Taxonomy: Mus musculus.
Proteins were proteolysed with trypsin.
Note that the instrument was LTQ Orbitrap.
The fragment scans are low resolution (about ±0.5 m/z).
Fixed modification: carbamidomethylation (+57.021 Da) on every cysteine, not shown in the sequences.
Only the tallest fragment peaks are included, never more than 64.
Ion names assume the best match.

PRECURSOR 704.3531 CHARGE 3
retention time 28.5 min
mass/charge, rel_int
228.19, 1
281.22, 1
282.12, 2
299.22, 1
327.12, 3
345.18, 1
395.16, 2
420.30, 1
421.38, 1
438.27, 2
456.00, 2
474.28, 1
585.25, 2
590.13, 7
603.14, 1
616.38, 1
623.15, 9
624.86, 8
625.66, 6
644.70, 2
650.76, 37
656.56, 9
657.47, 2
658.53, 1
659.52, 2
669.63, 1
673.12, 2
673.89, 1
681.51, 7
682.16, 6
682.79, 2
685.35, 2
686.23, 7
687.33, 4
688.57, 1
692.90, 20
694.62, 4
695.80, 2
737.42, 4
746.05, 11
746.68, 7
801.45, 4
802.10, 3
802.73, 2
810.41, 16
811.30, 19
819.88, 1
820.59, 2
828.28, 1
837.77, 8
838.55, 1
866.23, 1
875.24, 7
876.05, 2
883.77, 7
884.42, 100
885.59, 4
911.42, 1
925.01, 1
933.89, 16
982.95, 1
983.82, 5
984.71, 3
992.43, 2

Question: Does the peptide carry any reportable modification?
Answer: Negative.

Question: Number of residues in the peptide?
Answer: It has 18 residues.

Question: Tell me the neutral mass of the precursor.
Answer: 2110.037 Da, which is the difference m/z − 1.00728 multiplied by 3.

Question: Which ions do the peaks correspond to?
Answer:
b4-H2O	327.12
y10(2+)	624.86
y16-H2O(3+) or y16-NH3(3+)	650.76
y16(3+)	656.56
y11(2+)	681.51
b13-H2O(2+)	692.90
y12(2+)	746.05
y13-H2O(2+)	801.45
y13(2+)	810.41
b15(2+)	837.77
y14(2+)	884.42
y15(2+)	933.89

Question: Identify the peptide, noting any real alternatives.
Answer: GSTVFEELPNKAERDQYK - secure